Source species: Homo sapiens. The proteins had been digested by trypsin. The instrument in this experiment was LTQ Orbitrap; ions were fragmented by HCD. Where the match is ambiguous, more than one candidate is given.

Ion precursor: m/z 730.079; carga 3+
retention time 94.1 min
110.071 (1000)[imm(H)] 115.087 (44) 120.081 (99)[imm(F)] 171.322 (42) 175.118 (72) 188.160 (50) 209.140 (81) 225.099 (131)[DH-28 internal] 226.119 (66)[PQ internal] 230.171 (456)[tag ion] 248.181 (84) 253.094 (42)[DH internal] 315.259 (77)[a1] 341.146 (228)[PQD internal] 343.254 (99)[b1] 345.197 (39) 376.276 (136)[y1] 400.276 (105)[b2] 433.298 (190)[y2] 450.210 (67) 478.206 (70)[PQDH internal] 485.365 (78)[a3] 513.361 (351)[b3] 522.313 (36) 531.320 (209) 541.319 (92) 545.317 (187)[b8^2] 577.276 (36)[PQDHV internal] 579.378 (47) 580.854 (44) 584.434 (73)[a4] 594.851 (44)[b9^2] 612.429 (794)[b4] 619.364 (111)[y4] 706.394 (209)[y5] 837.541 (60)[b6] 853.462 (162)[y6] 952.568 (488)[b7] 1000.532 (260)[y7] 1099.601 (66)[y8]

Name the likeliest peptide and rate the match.
(tmt)-IGIVPQDHVFFSGEGK(tmt)
Confidence in the match: 99%
Next best: none close